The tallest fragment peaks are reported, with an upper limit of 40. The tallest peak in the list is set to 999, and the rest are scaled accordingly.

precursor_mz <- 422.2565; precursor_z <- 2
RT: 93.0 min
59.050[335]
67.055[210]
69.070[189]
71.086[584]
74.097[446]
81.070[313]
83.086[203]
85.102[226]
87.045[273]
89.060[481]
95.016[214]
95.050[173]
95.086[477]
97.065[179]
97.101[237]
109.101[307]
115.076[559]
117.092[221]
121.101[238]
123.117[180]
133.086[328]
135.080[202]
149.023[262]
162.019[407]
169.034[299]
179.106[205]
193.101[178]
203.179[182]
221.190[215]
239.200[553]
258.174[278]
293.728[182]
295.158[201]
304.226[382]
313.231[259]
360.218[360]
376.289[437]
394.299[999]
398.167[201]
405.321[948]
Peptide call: SPRVISGK
Assignment confidence: weak
Alternatives: none close
Peaks accounted for: none made

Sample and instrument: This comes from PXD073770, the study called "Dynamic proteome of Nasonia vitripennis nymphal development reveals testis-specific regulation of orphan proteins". Biological source: Nasonia vitripennis. The enzyme used for digestion was trypsin. The data come from Q Exactive HF.